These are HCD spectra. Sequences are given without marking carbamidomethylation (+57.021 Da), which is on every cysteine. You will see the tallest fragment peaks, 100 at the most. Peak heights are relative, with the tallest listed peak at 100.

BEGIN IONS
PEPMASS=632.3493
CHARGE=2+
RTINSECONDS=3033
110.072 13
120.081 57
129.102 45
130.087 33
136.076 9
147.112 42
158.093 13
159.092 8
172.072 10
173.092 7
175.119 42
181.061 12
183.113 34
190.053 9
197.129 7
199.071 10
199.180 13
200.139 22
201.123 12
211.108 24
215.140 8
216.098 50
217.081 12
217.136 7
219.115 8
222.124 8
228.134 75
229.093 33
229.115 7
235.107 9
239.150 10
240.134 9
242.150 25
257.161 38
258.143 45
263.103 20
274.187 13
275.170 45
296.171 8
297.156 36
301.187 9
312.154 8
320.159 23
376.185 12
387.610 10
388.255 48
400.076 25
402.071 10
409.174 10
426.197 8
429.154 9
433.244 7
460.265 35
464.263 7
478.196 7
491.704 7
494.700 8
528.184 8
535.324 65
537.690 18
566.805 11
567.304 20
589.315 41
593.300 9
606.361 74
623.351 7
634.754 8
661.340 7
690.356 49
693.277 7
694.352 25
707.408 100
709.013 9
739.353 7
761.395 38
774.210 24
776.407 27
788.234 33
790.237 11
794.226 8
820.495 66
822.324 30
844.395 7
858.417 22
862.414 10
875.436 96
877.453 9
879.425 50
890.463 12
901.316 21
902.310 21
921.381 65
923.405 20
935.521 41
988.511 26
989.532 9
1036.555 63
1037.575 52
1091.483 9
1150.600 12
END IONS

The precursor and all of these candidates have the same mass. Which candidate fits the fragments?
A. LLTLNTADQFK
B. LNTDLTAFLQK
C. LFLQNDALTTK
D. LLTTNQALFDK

LNTDLTAFLQK, candidate B. Matching b and y ions: 2 for A, 12 for B, 3 for C and 2 for D.

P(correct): 99%
Fragment ions: 147.11 [y1], 275.17 [y2], 388.26 [y3], 535.32 [y4], 606.36 [y5], 707.41 [y6], 820.50 [y7], 935.52 [y8], 1036.56 [y9], 1150.60 [y10], 228.13 [b2], 989.53 [b9], 129.10 [y1-H2O], 130.09 [y1-NH3], 257.16 [y2-H2O], 258.14 [y2-NH3], 566.81 [y10-H2O 2+], 211.11 [b2-NH3], 312.15 [b3-NH3], 426.20 [b4-H2O], 200.14 [a2], 301.19 [a3], 623.35 [precursor-H2O 2+], 320.16 [internal TAF], 433.24 [internal LTAF], 120.08 [Imm-F]